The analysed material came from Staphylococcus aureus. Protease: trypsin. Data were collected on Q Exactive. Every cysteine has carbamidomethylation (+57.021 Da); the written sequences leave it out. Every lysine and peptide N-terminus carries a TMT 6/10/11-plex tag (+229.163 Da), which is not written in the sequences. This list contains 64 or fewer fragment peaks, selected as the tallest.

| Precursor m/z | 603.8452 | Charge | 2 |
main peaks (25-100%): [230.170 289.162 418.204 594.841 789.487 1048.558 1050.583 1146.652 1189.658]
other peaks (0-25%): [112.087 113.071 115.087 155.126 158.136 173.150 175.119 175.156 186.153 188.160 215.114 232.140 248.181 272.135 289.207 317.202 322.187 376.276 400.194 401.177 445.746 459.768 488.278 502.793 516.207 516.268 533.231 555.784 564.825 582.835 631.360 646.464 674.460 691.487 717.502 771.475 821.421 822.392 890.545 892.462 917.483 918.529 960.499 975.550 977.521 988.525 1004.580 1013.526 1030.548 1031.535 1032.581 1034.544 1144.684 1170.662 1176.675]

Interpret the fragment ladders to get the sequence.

At charge 2+, a precursor m/z of 603.8452 gives a neutral mass of 1205.676 Da.

The y ladder begins at 19.018 (water plus a proton) and is read from the C-terminus:
y1 175.119: +156.101 = R
y2 232.140: +57.021 = G
y3 289.162: +57.022 = G
y4 418.204: +129.042 = E
y5 533.231: +115.027 = D
Subtracting the last y ion from MH+: 673.45 = a gap consistent with K(+229.16) + S, after taking off the terminal +229.16

Beginning at a proton (1.007), read the b ions from the N-terminus:
b1 317.202: +316.195 = S with the terminal +229.16
b2 674.460: +357.258 = K(+229.16)
b3 789.487: +115.027 = D
b4 918.529: +129.042 = E
b5 975.550: +57.021 = G
b6 1032.581: +57.031 = G
From the last b ion to the whole peptide (MH+, less water): 156.09 = R

The peptide matched here is SKDEGGR; its mass is calculated as 1205.677 Da.

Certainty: 0.99
Identified fragments:
| m/z | ion |
|---|---|
| 112.09 | immonium R-NH3 |
| 175.12 | y1 |
| 215.11 | y2-NH3 |
| 230.17 | tag ion |
| 232.14 | y2 |
| 272.14 | y3-NH3 |
| 289.16 | y3 |
| 289.21 | a1 |
| 317.20 | b1 |
| 400.19 | y4-H2O |
| 401.18 | y4-NH3 |
| 418.20 | y4 |
| 445.75 | y6(2+) |
| 459.77 | b4(2+) |
| 488.28 | b5(2+) |
| 516.21 | y5-NH3 |
| 533.23 | y5 |
| 594.84 | parent-H2O(2+) |
| 646.46 | a2 |
| 674.46 | b2 |
| 771.48 | b3-H2O |
| 789.49 | b3 |
| 918.53 | b4 |
| 975.55 | b5 |
| 1004.58 | a6 |
| 1032.58 | b6 |